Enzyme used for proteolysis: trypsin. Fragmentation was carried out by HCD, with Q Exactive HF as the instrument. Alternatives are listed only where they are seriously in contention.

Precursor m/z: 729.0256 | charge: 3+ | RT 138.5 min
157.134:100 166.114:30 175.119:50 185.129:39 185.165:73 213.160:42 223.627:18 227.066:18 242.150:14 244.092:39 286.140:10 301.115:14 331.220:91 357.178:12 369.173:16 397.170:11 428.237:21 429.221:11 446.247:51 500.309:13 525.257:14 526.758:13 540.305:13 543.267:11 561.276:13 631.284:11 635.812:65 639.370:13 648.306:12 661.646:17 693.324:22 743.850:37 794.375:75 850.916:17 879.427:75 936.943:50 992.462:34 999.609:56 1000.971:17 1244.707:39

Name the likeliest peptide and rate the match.
ALQDGLTTDFASGFISN[Deamidated]DRR (prob. 99%)

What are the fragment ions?
a2 157.134
y2++ 166.114
y1 175.119
b2 185.129
y3++ 223.627
int. LQ 242.150
int. QD 244.092
int. DGL 286.140
int. QDG 301.115
y2 331.220
int. LQD 357.178
y3-H2O 428.237
y3-NH3 429.221
y3 446.247
y9++ 526.758
y4-H2O 543.267
y4 561.276
y5-NH3 631.284
y11++ 635.812
y5 648.306
y12++ 693.324
y13++ 743.850
y14++ 794.375
y15++ 850.916
y16++ 879.427
y17++ 936.943
y18-NH3++ 992.462
y18++ 1000.971

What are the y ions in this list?
y1, y2, y3, y4, y5, y9, y11, y12, y13, y14, y15, y16, y17 and y18.

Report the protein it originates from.
Secreted protein (CELE_ZC373.2, Q23258, Caenorhabditis elegans), residues 61 to 80.

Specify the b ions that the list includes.
b2.